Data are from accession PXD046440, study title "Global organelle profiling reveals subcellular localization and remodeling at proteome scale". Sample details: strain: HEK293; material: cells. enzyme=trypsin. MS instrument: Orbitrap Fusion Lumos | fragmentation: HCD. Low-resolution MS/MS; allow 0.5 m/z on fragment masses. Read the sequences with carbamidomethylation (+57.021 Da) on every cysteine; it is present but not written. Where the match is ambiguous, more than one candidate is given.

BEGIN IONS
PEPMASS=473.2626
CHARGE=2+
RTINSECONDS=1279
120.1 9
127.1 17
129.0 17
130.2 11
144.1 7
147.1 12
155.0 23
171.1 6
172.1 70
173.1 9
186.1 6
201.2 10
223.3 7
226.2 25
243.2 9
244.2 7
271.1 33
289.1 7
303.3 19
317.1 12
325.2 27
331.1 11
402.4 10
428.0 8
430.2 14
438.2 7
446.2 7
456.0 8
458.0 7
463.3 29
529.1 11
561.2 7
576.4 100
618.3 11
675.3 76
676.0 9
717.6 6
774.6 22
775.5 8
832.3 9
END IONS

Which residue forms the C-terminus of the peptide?
Lysine, K.

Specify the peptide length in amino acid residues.
Residue count: 9.

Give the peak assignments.
y(1) at 147.1, y(3) at 303.3, y(4) at 463.3, y(5) at 576.4, y(6) at 675.3, y(7) at 774.6, b(2) at 172.1, b(3) at 271.1, y(4)-17 at 446.2, b(2)-17 at 155.0, a(2) at 144.1, a(3) at 243.2, y(7) M+1 at 775.5

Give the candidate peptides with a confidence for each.
GNVVLCGVK
Confidence: 99%
Other possibilities: none in contention